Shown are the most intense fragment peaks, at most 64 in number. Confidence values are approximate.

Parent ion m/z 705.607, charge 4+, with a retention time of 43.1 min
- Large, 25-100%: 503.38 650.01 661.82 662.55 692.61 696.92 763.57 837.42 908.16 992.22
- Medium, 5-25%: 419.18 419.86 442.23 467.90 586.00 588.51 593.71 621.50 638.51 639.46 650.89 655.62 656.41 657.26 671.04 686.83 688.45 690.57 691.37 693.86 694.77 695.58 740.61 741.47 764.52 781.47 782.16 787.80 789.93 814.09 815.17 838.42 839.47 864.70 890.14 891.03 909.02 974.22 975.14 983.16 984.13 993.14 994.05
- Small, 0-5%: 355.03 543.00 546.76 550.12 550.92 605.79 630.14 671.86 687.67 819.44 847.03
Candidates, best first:
1. APTATPVAQPASTTNAVAAHPENAGLQPH, probability 90%
Calculated mass: 2818.3998 Da | Intensity explained: 43% | Bonds covered: 9 of 28 | Termini: one end was not made by the enzyme | Order not shown by the fragments: A1-T5, P6-V7, A8-Q9, P10-A11, N15-A16, A18-H29
Peak identities: 621.50 (y12^2), 671.04 (y13^2), 763.57 (y15^2), 814.09 (y16^2), 864.70 (y17^2), 908.16 (y18^2), 992.22 (y20^2), 661.82 (y20^3), 442.23 (b5), 638.51 (b7), 837.42 (b9), 740.61 (b16^2), 789.93 (b17^2), 983.16 (y20-H2O^2), 819.44 (b9-H2O), 503.38 (b11^2 or y15-H2O^3), 838.42 (b9 isotope)

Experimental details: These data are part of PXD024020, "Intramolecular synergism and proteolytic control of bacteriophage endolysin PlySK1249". Species in the dataset: Streptococcus agalactiae FSL S3-026 and Streptococcus dysgalactiae subsp. equisimilis SK1249. Proteins were digested with trypsin. Fragment tolerance: 0.5 m/z.